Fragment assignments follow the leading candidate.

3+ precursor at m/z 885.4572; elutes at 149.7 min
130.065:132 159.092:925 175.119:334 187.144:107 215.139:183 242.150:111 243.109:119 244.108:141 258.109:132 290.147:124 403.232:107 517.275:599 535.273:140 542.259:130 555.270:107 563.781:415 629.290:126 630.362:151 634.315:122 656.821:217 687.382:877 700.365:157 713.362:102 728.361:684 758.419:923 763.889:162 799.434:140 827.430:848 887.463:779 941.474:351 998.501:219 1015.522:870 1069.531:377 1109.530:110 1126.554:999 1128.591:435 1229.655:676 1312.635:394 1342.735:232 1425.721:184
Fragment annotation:
y1+ +R 175.119
y2+ +D 290.147
y3+ +L 403.232
y4+ +N 517.275
y5+ +I 630.362
y6+ +G 687.382
y7+ +A 758.419
y8+ +E 887.463
y9+ +Q 1015.522
y11+ +TL 1229.655
y12+ +I 1342.735
b4+ 542.259
b5+ +S 629.290
b6+ +V 728.361
b7+ +V 827.430
b8+ +N 941.474
b9+ +Q 1069.531
b9++ 535.273
b10+ +G 1126.554
b10++ 563.781
b11+ +W 1312.635
b11++ 656.821
b12+ +I 1425.721
b12++ 713.362
b13++ +T 763.889
y9-NH3+ 998.501
b10-NH3+ 1109.530
b10-NH3++ 555.270
a6+ 700.365
a7+ 799.434
IT-CO internal 187.144
IT internal 215.139
LQ internal 242.150
NQ internal 243.109
GW internal 244.108
QE internal 258.109
immonium W 159.092
Matches:
1. (+27.99)-RVEESVVNQGWITLQEAGINLDR (favoured, 65%)

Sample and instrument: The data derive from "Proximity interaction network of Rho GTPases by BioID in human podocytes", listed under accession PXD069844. Organism of origin: Homo sapiens. Experimental condition: material: immortalized podocytes, streptavidin pulldown. Protease: trypsin. Run on Orbitrap Fusion.